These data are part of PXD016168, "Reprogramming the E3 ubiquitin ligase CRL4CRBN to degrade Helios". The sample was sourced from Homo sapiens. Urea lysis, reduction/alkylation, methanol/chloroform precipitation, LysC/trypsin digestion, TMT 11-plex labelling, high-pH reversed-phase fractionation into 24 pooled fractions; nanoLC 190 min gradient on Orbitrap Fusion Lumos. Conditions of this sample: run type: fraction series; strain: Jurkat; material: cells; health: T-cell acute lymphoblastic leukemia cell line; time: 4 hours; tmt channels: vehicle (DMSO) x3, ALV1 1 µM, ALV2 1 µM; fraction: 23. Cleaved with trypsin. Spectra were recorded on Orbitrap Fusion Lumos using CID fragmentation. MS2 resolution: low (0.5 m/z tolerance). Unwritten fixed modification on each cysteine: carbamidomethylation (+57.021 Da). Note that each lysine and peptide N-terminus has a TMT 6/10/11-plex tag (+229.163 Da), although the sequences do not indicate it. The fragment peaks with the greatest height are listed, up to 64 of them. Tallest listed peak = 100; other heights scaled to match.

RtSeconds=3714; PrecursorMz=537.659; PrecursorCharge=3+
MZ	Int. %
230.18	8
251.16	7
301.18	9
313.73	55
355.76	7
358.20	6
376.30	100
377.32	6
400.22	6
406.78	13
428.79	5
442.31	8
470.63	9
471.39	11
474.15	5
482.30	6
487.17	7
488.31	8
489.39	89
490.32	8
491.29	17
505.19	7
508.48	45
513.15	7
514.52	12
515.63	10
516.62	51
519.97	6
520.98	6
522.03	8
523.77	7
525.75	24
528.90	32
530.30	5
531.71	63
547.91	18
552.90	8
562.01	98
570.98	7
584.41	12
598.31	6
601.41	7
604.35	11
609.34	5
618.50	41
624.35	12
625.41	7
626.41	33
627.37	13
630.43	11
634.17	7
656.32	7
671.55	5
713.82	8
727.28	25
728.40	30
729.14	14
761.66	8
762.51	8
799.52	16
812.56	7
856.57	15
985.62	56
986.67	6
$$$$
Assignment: QLLSGAGEHLK
Probability correct: 99%
PTMs: only the fixed ones | Elemental formula: C66[13C]8H125N17[15N]2O20 | Calculated monoisotopic mass: 1609.9557 Da | Intensity explained: 62% | Backbone bonds with an ion: 9 of 10 | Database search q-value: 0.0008 | Protein: Myosin-10 (MYH10, P35580) | Peptide ends: one end was not made by the enzyme
Assignments: 376.30: y(1), 489.39: y(2), 626.41: y(3), 313.73: y(3)++, 812.56: y(5), 406.78: y(5)++, 442.31: y(6)++, 470.63: y(7)++, 514.52: y(8)++, 570.98: y(9)++, 584.41: b(3), 671.55: b(4), 728.40: b(5), 799.52: b(6), 400.22: b(6)++, 856.57: b(7), 428.79: b(7)++, 985.62: b(8), 562.01: b(9)++, 618.50: b(10)++, 355.76: b(5)-H2O++, 552.90: b(9)-H2O++, 471.39: b(2) or y(2)-H2O, 531.71: precursor-H2O+++, 377.32: y(1) iso1, 490.32: y(2) iso1, 986.67: b(8) iso1